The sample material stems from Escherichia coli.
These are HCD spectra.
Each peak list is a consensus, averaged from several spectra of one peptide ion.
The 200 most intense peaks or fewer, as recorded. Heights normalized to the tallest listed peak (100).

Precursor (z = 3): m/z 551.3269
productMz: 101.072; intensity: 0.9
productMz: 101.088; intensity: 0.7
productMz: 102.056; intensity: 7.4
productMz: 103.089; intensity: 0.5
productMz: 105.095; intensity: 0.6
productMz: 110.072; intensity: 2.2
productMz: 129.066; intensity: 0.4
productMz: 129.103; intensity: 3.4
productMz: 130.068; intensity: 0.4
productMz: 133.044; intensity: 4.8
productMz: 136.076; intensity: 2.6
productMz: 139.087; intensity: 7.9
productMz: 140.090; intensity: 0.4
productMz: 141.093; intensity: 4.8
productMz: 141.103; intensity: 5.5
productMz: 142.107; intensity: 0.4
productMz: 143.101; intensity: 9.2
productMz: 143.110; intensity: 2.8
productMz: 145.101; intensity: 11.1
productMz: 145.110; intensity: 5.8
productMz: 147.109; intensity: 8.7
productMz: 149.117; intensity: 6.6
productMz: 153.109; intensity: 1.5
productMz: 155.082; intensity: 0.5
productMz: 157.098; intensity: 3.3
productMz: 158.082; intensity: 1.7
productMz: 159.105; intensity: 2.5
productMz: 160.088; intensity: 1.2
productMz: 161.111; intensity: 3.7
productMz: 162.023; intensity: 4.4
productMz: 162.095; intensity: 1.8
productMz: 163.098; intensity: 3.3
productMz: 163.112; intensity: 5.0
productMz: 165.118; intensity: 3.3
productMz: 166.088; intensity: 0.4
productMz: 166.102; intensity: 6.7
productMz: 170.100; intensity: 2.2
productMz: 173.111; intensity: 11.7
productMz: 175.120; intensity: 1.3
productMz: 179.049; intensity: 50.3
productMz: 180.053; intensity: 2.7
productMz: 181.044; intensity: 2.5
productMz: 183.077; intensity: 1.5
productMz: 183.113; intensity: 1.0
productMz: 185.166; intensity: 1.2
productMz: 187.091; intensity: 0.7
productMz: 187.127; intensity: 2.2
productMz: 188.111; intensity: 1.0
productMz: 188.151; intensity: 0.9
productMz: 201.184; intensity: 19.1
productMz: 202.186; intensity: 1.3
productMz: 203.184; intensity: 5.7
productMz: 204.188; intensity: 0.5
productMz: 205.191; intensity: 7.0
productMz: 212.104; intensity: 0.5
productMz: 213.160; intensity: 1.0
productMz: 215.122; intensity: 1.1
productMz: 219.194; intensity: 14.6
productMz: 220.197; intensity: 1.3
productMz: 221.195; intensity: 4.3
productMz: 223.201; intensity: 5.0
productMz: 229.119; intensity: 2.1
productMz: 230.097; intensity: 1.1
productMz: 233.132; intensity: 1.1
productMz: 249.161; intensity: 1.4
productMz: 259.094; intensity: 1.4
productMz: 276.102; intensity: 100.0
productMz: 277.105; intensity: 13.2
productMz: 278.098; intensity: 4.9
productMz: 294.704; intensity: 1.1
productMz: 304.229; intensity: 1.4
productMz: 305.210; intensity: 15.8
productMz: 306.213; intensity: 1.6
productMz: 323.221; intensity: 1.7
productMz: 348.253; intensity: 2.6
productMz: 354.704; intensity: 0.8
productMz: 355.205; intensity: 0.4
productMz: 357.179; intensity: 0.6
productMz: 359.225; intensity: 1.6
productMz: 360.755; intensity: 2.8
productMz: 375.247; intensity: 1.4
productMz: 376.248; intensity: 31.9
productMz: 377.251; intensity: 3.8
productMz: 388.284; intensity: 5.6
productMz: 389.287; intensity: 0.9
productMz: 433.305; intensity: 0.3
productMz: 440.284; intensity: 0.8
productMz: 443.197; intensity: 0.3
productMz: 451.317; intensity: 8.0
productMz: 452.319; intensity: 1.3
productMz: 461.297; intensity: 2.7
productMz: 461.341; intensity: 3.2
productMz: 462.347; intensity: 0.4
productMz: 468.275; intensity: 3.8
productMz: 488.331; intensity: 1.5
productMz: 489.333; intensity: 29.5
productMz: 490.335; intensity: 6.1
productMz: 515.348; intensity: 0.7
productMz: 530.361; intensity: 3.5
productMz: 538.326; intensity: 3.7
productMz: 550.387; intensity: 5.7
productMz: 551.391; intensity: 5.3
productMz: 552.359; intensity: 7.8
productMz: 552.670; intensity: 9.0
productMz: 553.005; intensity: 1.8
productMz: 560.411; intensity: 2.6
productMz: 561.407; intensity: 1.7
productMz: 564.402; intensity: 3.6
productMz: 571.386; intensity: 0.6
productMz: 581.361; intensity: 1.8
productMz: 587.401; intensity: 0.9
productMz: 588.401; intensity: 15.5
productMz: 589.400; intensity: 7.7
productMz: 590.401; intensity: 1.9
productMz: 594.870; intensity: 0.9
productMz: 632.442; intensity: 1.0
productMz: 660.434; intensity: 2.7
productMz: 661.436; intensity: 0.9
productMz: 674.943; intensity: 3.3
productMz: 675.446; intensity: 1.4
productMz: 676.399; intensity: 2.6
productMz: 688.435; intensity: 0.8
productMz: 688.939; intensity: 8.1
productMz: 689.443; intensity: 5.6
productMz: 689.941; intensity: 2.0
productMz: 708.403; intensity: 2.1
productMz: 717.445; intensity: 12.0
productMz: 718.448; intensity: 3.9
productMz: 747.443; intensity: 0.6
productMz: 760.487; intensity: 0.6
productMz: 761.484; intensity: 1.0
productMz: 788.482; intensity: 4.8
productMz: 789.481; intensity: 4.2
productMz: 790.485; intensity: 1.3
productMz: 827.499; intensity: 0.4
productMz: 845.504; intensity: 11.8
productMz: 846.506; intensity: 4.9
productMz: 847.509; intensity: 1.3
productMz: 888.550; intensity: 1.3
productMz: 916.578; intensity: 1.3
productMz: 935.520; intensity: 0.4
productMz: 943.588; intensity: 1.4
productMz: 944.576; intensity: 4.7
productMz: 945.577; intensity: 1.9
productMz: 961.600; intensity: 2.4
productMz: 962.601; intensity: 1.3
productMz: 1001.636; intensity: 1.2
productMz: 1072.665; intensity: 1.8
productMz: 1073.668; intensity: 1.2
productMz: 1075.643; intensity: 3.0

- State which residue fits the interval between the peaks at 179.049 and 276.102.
  The residue mass of proline (P) is 97.053, which matches the gap of 97.053.

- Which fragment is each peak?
  101.07 (internal AG-CO), 102.06 (E immonium), 129.07 (internal AG), 129.10 (internal GV-CO), 133.04 (C(cam) immonium), 157.10 (internal GV), 179.05 (y1), 180.05 (y1 13C), 185.17 (internal LV-CO), 213.16 (internal LV), 229.12 (internal VE), 276.10 (y2), 277.11 (y2 13C), 305.21 (tag ion), 306.21 (tag ion 13C), 348.25 (a1), 354.70 (y3 2+), 355.21 (y3 2+ 13C), 357.18 (internal VEAG), 376.25 (b1), 377.25 (b1 13C), 461.34 (a2), 462.35 (a2 13C), 468.28 (y6 2+), 489.33 (b2), 490.34 (b2 13C), 530.36 (internal K(itraq8)P), 560.41 (a3), 561.41 (a3 13C), 588.40 (b3), 589.40 (internal GVK(itraq8)), 590.40 (internal GVK(itraq8) 13C), 660.43 (internal AGVK(itraq8)), 661.44 (internal AGVK(itraq8) 13C), 688.94 (b8 2+), 689.44 (a4), 708.40 (y3), 717.45 (b4), 718.45 (b4 13C), 760.49 (a5), 788.48 (b5), 789.48 (b5 13C), 790.49 (b5 13C2), 827.50 (b6-H2O), 845.50 (b6), 846.51 (b6 13C), 847.51 (b6 13C2), 916.58 (a7), 935.52 (y6), 944.58 (b7), 945.58 (b7 13C)

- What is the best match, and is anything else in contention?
  (itraq8)-ALVEAGVK(itraq8)PC(cam) - 99%

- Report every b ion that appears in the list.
  b1, b2, b3, b4, b5, b6, b7 and b8.

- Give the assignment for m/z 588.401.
  Ion b3 is the peak at m/z 588.401: the first 3 residues (ALV), charge 1+.